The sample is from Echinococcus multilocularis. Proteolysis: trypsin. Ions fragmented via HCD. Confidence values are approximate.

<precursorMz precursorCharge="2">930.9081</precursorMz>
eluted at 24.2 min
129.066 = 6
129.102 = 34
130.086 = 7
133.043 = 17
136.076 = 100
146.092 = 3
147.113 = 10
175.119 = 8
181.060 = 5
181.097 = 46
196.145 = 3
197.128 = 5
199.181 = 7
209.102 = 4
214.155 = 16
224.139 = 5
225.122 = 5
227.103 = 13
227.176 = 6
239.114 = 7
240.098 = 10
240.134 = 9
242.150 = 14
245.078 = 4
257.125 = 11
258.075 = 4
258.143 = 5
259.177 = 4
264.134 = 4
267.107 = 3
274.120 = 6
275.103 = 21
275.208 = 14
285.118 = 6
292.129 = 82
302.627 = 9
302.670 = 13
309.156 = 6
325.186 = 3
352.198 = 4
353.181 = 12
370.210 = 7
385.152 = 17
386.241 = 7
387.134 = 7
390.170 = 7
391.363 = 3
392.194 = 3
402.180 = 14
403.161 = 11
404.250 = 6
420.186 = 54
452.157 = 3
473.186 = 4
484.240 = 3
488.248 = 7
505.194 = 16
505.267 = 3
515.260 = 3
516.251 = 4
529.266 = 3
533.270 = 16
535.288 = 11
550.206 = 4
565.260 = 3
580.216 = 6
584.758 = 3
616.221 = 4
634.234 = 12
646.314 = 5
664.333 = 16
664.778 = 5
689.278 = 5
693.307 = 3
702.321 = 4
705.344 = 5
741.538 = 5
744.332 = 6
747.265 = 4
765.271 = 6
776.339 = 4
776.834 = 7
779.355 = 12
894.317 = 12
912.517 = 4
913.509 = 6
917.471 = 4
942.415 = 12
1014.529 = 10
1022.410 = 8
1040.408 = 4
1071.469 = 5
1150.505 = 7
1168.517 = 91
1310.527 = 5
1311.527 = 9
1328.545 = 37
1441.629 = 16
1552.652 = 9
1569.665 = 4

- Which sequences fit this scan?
  YQQLC[Carbamidomethyl]PEYDEMEKK, firm

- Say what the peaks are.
  - 147.113: y1
- 275.208: y2
- 404.250: y3
- 535.288: y4
- 664.333: y5
- 779.355: y6
- 942.415: y7
- 1071.469: y8
- 1168.517: y9
- 584.758: y9(2+)
- 1328.545: y10
- 664.778: y10(2+)
- 1441.629: y11
- 292.129: b2
- 420.186: b3
- 533.270: b4
- 693.307: b5
- 129.102: y1-18
- 130.086: y1-17
- 386.241: y3-18
- 646.314: y5-18
- 1150.505: y9-18
- 1310.527: y10-18
- 1311.527: y10-17
- 1552.652: y12-17
- 776.339: y12-18(2+)
- 776.834: y12-17(2+)
- 274.120: b2-18
- 275.103: b2-17
- 402.180: b3-18
- 403.161: b3-17
- 515.260: b4-18
- 516.251: b4-17
- 264.134: a2
- 392.194: a3
- 214.155: QL-28 internal
- 227.103: PE internal
- 240.134: EK-18 internal
- 242.150: QL internal
- 245.078: DE internal
- 257.125: QQ internal
- 258.143: EK internal
- 370.210: QQL internal
- 387.134: C[Carbamidomethyl]PE internal
- 505.194: PEYD internal
- 634.234: PEYDE internal
- 765.271: PEYDEM internal
- 133.043: Imm-C(cam)
- 136.076: Imm-Y